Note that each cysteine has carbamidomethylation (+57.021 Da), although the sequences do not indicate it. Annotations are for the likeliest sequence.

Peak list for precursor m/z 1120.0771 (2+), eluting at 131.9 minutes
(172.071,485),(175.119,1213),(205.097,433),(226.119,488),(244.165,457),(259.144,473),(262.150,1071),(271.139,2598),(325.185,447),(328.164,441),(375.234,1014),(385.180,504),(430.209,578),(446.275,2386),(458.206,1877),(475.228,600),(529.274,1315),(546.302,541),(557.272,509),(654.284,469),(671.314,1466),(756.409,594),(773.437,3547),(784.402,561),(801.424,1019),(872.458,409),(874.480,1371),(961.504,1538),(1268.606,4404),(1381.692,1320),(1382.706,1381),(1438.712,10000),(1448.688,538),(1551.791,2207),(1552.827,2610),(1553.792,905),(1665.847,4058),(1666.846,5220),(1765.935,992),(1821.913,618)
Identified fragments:
m/z 175.119: y1
m/z 262.150: y2
m/z 375.234: y3
m/z 446.275: y4
m/z 773.437: y7
m/z 874.480: y8
m/z 961.504: y9
m/z 1268.606: y11
m/z 1381.692: y12
m/z 1438.712: y13
m/z 1551.791: y14
m/z 1665.847: y15
m/z 1821.913: y17
m/z 205.097: b2
m/z 475.228: b5
m/z 801.424: b8
m/z 756.409: y7-NH3
m/z 458.206: b5-NH3
m/z 557.272: b6-NH3
m/z 671.314: b7-NH3
m/z 784.402: b8-NH3
m/z 1448.688: b14-H2O
m/z 172.071: int NG
m/z 271.139: int GVN
m/z 385.180: int NGVN
m/z 1382.706: y12 13C
m/z 1666.846: y15 13C
First choice: FGVNGVNIGLFCSTPMVALSR
How sure: probable, 90%
Competing matches: none
Share of listed intensity explained: 84%; Backbone bonds with an ion: 15 of 20; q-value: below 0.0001; Stretches of unproven order: F1-G2, V3-N4, F11-C12, P15-V17

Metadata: Organisms in this study: Alteromonas macleodii and Ruegeria pomeroyi DSS-3. Experimental condition: strain: DSS-3; material: cells; medium: acetate. The peptides result from digestion with trypsin. Acquisition was done on Orbitrap Fusion.